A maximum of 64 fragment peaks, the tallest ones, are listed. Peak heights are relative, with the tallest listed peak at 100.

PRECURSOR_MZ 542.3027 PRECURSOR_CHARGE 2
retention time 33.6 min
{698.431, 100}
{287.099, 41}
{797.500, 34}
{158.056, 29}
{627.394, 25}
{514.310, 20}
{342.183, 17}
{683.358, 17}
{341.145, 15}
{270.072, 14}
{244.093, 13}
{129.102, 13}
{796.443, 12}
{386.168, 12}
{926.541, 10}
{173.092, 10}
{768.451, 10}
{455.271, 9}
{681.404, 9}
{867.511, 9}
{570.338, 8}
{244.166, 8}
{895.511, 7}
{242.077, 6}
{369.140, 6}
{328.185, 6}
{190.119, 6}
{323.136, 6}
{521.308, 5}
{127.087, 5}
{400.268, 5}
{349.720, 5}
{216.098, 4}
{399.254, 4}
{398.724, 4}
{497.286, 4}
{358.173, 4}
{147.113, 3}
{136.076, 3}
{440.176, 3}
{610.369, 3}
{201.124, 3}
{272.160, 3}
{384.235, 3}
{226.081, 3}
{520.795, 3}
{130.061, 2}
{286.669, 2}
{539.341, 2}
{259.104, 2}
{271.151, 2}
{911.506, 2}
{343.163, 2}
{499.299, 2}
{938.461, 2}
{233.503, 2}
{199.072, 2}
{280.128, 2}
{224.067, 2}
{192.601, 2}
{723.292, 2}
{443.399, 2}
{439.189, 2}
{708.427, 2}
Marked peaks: 698.43 is y6; 287.10 is b2; 797.50 is y7; 158.06 is b1; 627.39 is y5; 514.31 is y4; 270.07 is b2-NH3; 129.10 is y1-H2O; 386.17 is b3; 926.54 is y8; 455.27 is internal AINR; 681.40 is y6-NH3; 244.17 is y2; 369.14 is b3-NH3; 400.27 is y3; 349.72 is y6^2; 399.25 is y7^2; 497.29 is y4-NH3; 358.17 is a3; 147.11 is y1; 440.18 is b4-NH3; 610.37 is y5-NH3; 384.24 is internal INR; 130.06 is a1; 259.10 is a2; 271.15 is internal NR
Matches: {"[Carbamyl]-NEVAINRPK": 0.70, "another sequence or form": 0.30}
Precursor neutral mass: 1082.591 Da

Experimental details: enzyme=trypsin. Instrument: Orbitrap Exploris 480; fragmentation: HCD.